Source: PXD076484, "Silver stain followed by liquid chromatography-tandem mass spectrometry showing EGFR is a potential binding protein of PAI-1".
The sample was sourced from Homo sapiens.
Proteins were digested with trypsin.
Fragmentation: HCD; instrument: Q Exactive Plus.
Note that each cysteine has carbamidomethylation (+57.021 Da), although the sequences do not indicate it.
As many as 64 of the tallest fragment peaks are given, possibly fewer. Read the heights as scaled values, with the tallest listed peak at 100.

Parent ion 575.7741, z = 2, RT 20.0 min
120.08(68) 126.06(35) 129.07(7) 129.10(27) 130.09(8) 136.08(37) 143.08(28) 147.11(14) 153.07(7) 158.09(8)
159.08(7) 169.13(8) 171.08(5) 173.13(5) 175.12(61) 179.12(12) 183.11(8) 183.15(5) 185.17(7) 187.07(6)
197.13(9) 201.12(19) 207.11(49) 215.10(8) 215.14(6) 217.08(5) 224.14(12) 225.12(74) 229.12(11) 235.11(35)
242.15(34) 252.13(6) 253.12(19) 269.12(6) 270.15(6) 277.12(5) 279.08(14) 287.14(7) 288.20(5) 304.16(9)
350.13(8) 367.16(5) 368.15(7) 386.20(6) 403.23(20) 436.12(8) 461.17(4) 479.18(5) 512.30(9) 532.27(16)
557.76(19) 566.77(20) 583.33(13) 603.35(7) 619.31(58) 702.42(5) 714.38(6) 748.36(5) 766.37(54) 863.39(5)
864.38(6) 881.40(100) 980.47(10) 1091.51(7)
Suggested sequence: [Acetyl]-QVDFSEVER (0.60)
Annotated peaks: 175.12 y1+ +R | 304.16 y2+ +E | 403.23 y3+ +V | 532.27 y4+ +E | 619.31 y5+ +S | 766.37 y6+ +F | 881.40 y7+ +D | 980.47 y8+ +V | 171.08 b1+ +[Acetyl]-Q | 270.15 b2+ +V | 158.09 y1-NH3+ | 287.14 y2-NH3+ | 386.20 y3-NH3+ | 748.36 y6-H2O+ | 863.39 y7-H2O+ | 864.38 y7-NH3+ | 252.13 b2-H2O+ | 253.12 b2-NH3+ | 367.16 b3-H2O+ | 368.15 b3-NH3+ | 143.08 a1+ | 242.15 a2+ | 566.77 prec-H2O++ | 201.12 int(EV-CO) | 207.11 int(FS-CO) | 215.10 int(VD) | 217.08 int(SE) | 229.12 int(EV) | 235.11 int(FS) | 350.13 int(DFS) | 479.18 int(DFSE) | 120.08 imm. F